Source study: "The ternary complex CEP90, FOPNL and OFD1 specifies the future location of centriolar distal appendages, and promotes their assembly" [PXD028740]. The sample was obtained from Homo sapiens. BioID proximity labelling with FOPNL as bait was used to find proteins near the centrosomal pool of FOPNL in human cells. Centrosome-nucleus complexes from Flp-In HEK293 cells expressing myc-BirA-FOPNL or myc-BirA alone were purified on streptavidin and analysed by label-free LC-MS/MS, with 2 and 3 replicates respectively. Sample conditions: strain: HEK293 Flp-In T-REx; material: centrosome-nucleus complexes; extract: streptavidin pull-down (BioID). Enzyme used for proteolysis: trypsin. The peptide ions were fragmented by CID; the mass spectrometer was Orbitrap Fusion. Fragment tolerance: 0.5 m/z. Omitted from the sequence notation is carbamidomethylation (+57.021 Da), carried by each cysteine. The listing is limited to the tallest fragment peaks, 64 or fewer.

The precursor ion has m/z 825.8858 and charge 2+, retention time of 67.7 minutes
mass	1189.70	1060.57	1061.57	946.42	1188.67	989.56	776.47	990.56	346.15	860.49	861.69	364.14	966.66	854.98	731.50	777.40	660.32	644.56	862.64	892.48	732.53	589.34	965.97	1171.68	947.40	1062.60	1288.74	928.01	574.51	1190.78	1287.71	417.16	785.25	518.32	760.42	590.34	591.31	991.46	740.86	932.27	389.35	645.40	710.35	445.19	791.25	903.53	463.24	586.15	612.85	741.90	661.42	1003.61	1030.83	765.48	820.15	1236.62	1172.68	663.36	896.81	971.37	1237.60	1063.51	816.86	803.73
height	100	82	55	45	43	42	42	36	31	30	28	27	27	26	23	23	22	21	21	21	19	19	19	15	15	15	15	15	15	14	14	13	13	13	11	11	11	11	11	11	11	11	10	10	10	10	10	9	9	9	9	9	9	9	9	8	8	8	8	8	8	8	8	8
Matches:
  EAM[Dioxidation]VQAEEAAAEITR 0.85
Calculated mass: 1649.7567 Da | Share of listed intensity explained: 39% | Cleavages seen: 10 of 14 | From protein: Nucleolar protein 56 (NOP56, O00567) | Measured neutral mass: 1649.757 Da | Stretches of unproven order: E1-M3, I13-R15
Identified fragments: 389.35: y3; 518.32: y4; 589.34: y5; 660.32: y6; 731.50: y7; 860.49: y8; 989.56: y9; 1060.57: y10; 1188.67: y11; 1287.71: y12; 644.56: y12^2; 364.14: b3; 463.24: b4; 591.31: b5; 791.25: b7; 346.15: b3-18; 445.19: b4-18; 816.86: precursor-18^2; 661.42: y6 iso1; 1061.57: y10 iso1